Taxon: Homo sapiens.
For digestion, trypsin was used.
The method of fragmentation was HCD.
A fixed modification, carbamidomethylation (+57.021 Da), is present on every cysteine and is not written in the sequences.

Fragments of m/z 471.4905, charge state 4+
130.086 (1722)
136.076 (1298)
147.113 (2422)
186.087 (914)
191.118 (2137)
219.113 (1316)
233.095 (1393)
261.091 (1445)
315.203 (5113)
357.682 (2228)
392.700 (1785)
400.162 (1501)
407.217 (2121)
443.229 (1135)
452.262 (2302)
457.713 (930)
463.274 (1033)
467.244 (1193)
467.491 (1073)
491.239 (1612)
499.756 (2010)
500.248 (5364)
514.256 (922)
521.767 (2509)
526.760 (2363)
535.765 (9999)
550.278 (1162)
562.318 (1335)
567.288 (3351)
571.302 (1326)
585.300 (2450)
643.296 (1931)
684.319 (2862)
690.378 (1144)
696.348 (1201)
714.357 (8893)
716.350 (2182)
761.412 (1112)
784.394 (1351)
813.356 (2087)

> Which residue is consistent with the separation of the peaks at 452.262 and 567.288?
They sit 115.026 apart, and that matches aspartate (D) (residue mass 115.027).

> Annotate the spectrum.
130.086 = y1-NH3; 147.113 = y1; 186.087 = internal-GGA; 315.203 = y3; 357.682 = y6++; 392.700 = b7++; 400.162 = internal-FDH; 407.217 = y7++; 443.229 = b8++; 452.262 = y4; 491.239 = b10-H2O++; 499.756 = y10++; 500.248 = b10++; 526.760 = b11-H2O++; 535.765 = b11++; 550.278 = y11++; 567.288 = y5; 585.300 = b12++; 696.348 = y6-H2O; 714.357 = y6; 716.350 = b14++; 784.394 = b7

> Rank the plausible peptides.
1. KRGPSEETGGAVFDHPAK - firm, 99%

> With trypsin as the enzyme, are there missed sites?
The number of missed sites is 2: after K1 and R2.